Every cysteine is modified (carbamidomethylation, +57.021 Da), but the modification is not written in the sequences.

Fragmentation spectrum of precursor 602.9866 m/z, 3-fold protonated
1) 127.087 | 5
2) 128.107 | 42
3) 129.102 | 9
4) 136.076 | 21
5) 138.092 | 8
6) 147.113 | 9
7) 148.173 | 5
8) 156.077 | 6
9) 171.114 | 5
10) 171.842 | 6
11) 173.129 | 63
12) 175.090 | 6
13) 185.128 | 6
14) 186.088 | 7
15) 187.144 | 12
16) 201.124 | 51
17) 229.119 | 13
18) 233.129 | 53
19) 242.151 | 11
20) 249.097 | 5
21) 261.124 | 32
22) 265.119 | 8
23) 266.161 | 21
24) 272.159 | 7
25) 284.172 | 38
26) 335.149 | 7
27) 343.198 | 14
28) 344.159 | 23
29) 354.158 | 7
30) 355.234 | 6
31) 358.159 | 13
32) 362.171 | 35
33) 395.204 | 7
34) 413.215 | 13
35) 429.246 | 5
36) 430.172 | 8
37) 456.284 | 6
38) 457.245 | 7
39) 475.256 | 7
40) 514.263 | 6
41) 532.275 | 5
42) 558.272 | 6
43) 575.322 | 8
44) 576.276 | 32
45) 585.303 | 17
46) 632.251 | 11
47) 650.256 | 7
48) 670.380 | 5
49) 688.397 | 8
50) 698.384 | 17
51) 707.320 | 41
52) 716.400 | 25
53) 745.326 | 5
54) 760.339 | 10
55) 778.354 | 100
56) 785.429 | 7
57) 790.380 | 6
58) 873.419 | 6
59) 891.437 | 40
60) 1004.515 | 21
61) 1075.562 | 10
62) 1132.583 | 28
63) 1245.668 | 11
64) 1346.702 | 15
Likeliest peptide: VTPYTLGALIAMYEHK
Assignment confidence: 99%
Molecular formula: C84H131N19O23S; Precursor mass error: -0.3 ppm; Bond coverage: 13 of 15; Source protein: Glucose-6-phosphate isomerase (M513_06373, A0A085M671); Location: 632-647; Taxon: Trichuris suis; Precursor neutral mass: 1805.938 Da
Interpreted peaks: y1-H2O (129.102); Y immonium (136.076); y1 (147.113); internal LG (171.114); a2 (173.129); internal AL (185.128); b2 (201.124); internal PY-CO (233.129); internal LGA (242.151); internal PY (261.124); internal YT (265.119); y2-H2O (266.161); internal TLG (272.159); y2 (284.172); internal TLGA (343.198); internal TPY-H2O (344.159); y5++ (354.158); internal LGAL (355.234); internal TPY (362.171); y3-H2O (395.204); y3 (413.215); internal YEH (430.172); internal PYTL (475.256); internal PYTLG (532.275); y4-H2O (558.272); y4 (576.276); y5 (707.320); y6-H2O (760.339); y6 (778.354); y7 (891.437); y8 (1004.515); y9 (1075.562); y10 (1132.583); y11 (1245.668); y12 (1346.702)

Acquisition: Derived from Trichuris suis. Proteolytic enzyme: trypsin. What were the spectra measured on? Q Exactive.